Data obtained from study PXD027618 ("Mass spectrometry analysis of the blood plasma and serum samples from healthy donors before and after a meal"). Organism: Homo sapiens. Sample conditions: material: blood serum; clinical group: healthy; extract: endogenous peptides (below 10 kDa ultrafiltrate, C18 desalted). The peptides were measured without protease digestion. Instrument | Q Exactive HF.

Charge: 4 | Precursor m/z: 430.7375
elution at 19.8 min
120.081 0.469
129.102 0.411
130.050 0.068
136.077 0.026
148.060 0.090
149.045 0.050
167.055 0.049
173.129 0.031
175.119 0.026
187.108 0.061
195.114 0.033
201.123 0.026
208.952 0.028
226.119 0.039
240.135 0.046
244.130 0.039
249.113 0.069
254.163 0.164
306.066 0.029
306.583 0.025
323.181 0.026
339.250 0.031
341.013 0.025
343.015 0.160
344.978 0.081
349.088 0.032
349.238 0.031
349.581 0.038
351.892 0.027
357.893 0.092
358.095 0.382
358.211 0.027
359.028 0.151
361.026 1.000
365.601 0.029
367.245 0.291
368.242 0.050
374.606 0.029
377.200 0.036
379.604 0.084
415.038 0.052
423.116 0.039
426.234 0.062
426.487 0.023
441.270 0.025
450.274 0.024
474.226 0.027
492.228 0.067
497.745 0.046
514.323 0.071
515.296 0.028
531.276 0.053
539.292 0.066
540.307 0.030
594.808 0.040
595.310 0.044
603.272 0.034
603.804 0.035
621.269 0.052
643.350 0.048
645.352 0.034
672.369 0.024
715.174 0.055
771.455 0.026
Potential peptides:
1. RPLFEKKSLEDKTE | 99%
Chemical formula: C76H126N20O25 | Theoretical neutral mass: 1718.9203 Da | Mass error: +0.3 ppm | Cleavages seen: 10 of 13 | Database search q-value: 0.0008 | From protein: Prothrombin (F2, P00734) | Position in protein: 339-352 | Organism: Homo sapiens | Measured neutral mass: 1718.921 Da
Annotated peaks: 120.08 -> Imm-F, 130.05 -> y1-H2O, 148.06 -> y1, 175.12 -> b3-H2O 2+, 254.16 -> b2, 339.25 -> a3, 349.24 -> b3-H2O, 358.21 -> int(PLF), 367.25 -> b3, 377.20 -> y3, 426.23 -> p-H2O 4+, 426.49 -> p-NH3 4+, 441.27 -> b7-H2O 2+, 450.27 -> b7 2+, 474.23 -> y4-H2O, 492.23 -> y4, 514.32 -> b4, 539.29 -> y9 2+, 594.81 -> y10-H2O 2+, 595.31 -> y10-NH3 2+, 603.27 -> y5-H2O, 603.80 -> y10 2+, 621.27 -> y5, 643.35 -> b5, 672.37 -> b11 2+, 771.46 -> b6